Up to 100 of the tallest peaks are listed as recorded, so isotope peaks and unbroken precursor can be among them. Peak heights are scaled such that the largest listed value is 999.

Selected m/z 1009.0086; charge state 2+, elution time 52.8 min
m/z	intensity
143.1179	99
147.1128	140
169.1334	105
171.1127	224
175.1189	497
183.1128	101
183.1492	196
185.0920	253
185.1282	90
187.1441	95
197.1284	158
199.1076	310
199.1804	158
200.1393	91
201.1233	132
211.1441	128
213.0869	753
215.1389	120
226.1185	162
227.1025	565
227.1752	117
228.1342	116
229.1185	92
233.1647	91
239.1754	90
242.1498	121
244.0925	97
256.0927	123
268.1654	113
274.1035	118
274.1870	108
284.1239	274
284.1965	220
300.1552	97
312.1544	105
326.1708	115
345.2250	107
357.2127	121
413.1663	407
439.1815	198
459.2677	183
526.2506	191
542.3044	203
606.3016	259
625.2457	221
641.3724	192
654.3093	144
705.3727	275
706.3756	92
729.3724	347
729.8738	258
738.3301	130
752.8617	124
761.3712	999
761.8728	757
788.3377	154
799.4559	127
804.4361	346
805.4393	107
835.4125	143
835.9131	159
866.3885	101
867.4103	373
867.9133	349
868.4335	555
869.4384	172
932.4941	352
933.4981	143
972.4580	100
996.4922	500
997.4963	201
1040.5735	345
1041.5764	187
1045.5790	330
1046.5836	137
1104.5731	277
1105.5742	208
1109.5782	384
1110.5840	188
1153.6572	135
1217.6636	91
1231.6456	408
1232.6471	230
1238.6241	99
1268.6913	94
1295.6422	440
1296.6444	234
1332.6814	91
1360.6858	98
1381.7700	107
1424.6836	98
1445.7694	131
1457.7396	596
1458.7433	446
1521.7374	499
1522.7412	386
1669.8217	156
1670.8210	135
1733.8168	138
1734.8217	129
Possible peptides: {"IGIPDPEGELQYVM[Oxidation]NAVR": "firm"}
Molecular formula: C88H141N23O29S
Monoisotopic mass: 2015.9986 Da
Cleavages seen: 15 of 17
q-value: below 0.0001
Protein match: Uroporphyrinogen decarboxylase (hemE, B6ENB7)
Neutral mass: 2016.003 Da
Order not shown by the fragments: I1-G2, P4-D5
Fragment assignments: a2 143.1179 | b2 171.1127 | y1 175.1189 | GIP internal 268.1654 | y2 274.1870 | PEG internal 284.1239 | b3 284.1965 | GEL internal 300.1552 | IPD internal 326.1708 | y3 345.2250 | PEGE internal 413.1663 | PDPE internal 439.1815 | y4 459.2677 | PEGEL internal 526.2506 | y5-CH4SO 542.3044 | y5 606.3016 | PDPEGE internal 625.2457 | y6-CH4SO 641.3724 | PEGELQ internal 654.3093 | y6 705.3727 | y6 isotope 706.3756 | y13-CH4SO++ 729.3724 | y13-CH4SO++ isotope 729.8738 | y13-NH3++ 752.8617 | y13++ 761.3712 | y13++ isotope 761.8728 | y7-CH4SO 804.4361 | y7-CH4SO isotope 805.4393 | y15-CH4SO++ 835.4125 | y15-CH4SO++ isotope 835.9131 | y15++ 867.4103 | y15++ isotope 867.9133 | y7 868.4335 | y7 isotope 869.4384 | y8-CH4SO 932.4941 | y8-CH4SO isotope 933.4981 | y8 996.4922 | y8 isotope 997.4963 | y9-CH4SO 1045.5790 | y9-CH4SO isotope 1046.5836 | y9 1109.5782 | y9 isotope 1110.5840 | y11-CH4SO 1231.6456 | y11-CH4SO isotope 1232.6471 | y10 1238.6241 | y11 1295.6422 | y11 isotope 1296.6444 | y12-CH4SO 1360.6858 | y12 1424.6836 | y13-CH4SO 1457.7396 | y13-CH4SO isotope 1458.7433 | y13 1521.7374 | y13 isotope 1522.7412 | y15-CH4SO 1669.8217 | y15-CH4SO isotope 1670.8210 | y15 1733.8168 | y15 isotope 1734.8217

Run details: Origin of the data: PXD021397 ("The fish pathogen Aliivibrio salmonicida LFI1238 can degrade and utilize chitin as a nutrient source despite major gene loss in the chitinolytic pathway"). This sample is of Aliivibrio salmonicida LFI1238 origin. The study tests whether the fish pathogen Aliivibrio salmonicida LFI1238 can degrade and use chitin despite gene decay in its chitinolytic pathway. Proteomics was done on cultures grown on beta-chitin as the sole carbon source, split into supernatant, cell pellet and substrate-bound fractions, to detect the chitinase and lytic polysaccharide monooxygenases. Conditions of this sample: strain: LFI1238; medium: minimal medium with 1% beta-chitin as sole carbon source; time: mid-exponential phase. The protease here was trypsin. Mass spectrometer Q Exactive, fragmentation HCD.